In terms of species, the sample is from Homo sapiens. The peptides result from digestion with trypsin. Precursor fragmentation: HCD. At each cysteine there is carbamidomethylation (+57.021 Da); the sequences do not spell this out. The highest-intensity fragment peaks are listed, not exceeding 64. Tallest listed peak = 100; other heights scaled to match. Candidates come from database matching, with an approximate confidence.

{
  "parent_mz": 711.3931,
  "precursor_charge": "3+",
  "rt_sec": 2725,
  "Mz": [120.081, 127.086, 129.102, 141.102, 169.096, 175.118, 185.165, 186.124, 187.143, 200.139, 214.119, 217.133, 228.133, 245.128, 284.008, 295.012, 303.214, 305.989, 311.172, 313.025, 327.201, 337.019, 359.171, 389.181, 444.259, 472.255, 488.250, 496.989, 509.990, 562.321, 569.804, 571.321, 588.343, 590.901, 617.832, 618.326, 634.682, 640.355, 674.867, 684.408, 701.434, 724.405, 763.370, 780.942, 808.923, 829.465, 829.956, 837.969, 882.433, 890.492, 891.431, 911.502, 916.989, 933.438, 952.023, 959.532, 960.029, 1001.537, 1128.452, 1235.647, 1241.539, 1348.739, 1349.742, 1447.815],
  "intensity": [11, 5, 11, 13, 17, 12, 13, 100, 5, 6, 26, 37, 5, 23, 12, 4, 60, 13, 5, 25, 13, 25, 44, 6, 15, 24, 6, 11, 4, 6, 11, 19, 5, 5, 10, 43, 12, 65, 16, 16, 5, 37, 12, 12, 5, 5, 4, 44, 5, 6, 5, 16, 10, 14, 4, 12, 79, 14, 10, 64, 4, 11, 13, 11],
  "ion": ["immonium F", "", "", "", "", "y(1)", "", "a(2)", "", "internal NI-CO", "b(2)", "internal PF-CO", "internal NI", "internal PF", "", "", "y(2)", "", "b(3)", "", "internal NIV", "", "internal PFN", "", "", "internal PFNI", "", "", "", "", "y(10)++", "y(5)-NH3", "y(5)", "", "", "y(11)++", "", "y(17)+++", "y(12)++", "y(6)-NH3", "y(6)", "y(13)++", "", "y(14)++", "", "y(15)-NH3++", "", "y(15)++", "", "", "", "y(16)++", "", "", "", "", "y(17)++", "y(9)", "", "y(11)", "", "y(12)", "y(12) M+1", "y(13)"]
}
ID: NVPFNIVLPHGN[+0.9840]QLGIDKR, probability 55%; or NVPFNIVLPHGNQ[+0.9840]LGIDKR, probability 45%
The site of the modification is ambiguous.
Species: Homo sapiens